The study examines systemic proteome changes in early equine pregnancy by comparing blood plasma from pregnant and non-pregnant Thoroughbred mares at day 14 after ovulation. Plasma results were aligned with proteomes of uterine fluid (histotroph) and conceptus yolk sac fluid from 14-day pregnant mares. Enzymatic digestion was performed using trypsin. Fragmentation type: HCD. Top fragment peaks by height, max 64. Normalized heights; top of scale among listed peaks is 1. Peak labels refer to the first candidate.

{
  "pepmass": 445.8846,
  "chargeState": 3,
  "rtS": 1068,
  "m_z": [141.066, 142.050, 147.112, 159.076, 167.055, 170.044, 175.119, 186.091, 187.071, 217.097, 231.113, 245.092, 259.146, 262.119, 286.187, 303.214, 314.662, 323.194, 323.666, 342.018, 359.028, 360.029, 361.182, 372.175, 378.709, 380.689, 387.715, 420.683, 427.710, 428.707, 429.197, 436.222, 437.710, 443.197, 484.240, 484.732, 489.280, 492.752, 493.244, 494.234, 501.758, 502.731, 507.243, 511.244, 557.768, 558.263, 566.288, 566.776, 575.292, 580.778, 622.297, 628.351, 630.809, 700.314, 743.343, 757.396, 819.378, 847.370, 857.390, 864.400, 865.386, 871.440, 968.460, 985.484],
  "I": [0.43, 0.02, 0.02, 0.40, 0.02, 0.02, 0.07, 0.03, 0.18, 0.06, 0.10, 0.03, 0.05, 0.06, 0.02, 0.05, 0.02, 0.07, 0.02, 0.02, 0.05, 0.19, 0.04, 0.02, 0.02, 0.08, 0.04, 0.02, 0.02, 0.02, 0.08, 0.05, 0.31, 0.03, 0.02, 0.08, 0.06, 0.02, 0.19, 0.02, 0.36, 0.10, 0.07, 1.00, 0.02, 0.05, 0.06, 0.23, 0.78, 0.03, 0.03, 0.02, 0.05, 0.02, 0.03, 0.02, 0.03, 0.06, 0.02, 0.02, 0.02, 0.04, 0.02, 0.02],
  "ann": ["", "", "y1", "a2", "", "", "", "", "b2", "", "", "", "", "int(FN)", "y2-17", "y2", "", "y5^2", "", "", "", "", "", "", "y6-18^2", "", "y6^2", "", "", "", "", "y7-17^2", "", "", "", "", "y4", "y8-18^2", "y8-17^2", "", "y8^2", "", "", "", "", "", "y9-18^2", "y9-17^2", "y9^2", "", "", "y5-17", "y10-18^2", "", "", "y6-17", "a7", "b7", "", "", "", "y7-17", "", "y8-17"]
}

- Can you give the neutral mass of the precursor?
  In daltons, 1334.632, from (m/z − 1.00728) × 3.

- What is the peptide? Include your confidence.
  GEFNNERGERK
Confidence: confident

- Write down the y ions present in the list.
  y1, y2, y4, y5, y6, y8 and y9.